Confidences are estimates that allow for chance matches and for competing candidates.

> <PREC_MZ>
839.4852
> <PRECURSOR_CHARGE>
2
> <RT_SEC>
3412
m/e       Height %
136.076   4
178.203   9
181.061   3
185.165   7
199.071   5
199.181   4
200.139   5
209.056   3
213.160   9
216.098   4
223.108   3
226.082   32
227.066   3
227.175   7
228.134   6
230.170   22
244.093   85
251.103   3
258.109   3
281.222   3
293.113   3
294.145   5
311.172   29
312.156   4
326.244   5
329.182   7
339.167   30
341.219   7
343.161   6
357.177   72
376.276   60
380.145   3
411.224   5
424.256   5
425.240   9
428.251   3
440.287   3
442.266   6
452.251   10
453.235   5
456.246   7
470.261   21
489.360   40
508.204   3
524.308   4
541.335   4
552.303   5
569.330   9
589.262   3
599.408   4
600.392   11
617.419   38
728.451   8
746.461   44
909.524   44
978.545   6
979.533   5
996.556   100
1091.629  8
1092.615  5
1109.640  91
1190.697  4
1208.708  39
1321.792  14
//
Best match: ENILVLSYEQLK[TMT6plex]
Confidence: 99%
Lower-ranked matches: n/a
Mods: a TMT 6/10/11-plex tag on K12
Chemical formula: C74[13C]4H129N16[15N]O23
Mass error: +0.4 ppm
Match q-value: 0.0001
Protein: Sulfotransferase 2A8 (Sult2a8, Q8BGL3)
Position in protein: 177-188
Protein's organism: Mus musculus
Observed mass: 1676.956 Da
Residues whose order the peaks leave open: E1-N2
Matched peaks:
y(6)	996.556
y(7)	1109.640
b(2)	244.093
b(3)	357.177
y(1)	376.276
y(5)	909.524
y(4)	746.461
y(2)	489.360
y(8)	1208.708
y(3)	617.419
b(2)-H2O	226.082
b(3)-H2O	339.167
cleaved tag	230.170
b(4)	470.261
y(9)	1321.792
y(3)-NH3	600.392
b(4)-H2O	452.251
internal LV	213.160
b(5)	569.330
y(4)-H2O	728.451
y(7)-H2O	1091.629
internal LV-CO	185.165
internal IL	227.175
internal NIL	341.219
a(3)	329.182
y(6)-H2O	978.545
internal NI	228.134
a(4)	442.266
y(6)-NH3	979.533
internal NI-CO	200.139
internal ILV	326.244
b(4)-NH3	453.235
y(7)-NH3	1092.615
b(5)-NH3	552.303
a(2)	216.098
y(3)-H2O	599.408
y(8)-H2O	1190.697
a(5)	541.335
internal IL-CO	199.181
immonium Y	136.076
b(2)-NH3	227.066
internal SY-CO	223.108
internal SYEQ	508.204
internal YE	293.113
internal SYE	380.145
internal SY	251.103
internal EQ	258.109
internal NILV	440.287

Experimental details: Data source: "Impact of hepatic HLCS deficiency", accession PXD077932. The material is from Mus musculus. The sample: run type: fraction series; material: liver; genotype: Hlcs floxed; time: 24 h fasted; tmt mix: eGFP-injected control and iCre-injected Hlcs liver knockout; fraction: 1. Proteolytic enzyme: trypsin. The peptide ions were fragmented by HCD; the mass spectrometer was Orbitrap Fusion Lumos.